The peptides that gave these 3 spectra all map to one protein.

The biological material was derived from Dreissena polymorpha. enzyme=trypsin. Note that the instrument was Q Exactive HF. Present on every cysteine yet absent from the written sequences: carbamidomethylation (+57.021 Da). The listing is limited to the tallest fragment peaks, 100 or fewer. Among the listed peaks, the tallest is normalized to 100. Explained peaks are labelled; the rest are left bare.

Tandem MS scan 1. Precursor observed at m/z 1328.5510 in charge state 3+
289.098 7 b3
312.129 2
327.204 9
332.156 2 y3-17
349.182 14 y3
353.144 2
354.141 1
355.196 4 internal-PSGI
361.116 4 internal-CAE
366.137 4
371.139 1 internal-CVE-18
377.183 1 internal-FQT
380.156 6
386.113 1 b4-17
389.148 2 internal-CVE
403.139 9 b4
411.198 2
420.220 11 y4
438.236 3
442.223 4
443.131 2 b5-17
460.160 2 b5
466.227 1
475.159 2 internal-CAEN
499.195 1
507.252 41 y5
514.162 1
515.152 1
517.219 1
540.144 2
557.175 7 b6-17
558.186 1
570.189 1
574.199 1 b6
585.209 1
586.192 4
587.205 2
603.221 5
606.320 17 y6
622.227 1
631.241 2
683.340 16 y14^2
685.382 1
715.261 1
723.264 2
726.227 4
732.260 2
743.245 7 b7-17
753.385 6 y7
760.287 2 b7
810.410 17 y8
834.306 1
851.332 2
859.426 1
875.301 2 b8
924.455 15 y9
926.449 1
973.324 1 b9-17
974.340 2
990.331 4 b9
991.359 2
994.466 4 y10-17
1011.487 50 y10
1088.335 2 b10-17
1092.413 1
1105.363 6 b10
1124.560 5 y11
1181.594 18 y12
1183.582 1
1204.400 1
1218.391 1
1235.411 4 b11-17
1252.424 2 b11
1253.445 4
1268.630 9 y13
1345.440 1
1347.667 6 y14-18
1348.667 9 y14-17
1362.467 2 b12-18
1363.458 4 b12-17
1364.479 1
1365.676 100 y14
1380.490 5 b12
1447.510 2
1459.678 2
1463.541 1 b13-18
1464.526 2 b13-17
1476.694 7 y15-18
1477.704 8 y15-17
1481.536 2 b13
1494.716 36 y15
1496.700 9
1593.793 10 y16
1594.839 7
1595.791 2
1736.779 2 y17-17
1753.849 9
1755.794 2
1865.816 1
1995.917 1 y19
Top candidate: CGANGNWDDDFQTFCAENQCVEPSGISNGFVSASSR
Match confidence: near certain, 99%

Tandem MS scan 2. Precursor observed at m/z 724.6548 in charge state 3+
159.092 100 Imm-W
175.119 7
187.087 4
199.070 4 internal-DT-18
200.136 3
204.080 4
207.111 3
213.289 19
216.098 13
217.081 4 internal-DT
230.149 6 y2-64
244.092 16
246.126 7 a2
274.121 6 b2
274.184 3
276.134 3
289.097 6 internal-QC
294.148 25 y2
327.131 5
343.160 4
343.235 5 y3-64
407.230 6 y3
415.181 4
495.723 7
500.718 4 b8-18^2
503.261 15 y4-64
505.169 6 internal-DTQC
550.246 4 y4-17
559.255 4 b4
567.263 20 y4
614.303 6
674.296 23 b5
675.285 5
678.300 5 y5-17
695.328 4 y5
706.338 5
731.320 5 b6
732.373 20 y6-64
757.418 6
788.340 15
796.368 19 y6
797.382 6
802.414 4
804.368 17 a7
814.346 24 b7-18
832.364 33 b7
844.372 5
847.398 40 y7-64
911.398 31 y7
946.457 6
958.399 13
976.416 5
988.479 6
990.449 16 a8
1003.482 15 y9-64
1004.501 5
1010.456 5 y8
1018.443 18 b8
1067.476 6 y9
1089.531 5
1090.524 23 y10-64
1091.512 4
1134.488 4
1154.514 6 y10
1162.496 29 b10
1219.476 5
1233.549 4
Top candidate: ICREDGTWSGVDTQCIM(ox)K
Match confidence: near certain, 99%

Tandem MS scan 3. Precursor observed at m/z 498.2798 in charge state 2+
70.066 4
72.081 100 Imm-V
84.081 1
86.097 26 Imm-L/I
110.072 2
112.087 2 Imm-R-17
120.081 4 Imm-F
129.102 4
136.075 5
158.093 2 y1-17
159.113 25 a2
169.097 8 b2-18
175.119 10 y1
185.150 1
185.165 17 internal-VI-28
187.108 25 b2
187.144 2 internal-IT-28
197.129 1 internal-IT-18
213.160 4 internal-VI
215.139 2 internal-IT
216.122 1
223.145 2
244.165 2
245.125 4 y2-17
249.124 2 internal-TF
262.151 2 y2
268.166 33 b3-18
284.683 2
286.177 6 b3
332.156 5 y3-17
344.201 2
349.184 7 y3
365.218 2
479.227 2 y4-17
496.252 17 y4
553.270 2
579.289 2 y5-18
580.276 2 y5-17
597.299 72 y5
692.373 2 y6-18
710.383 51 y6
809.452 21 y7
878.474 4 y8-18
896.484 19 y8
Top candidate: VSVITFSSR
Match confidence: near certain, 99%

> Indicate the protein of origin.
Sushi, von Willebrand factor type A, EGF and pentraxin domain-containing protein 1 (DPMN_082738, A0A9D3Y9T2).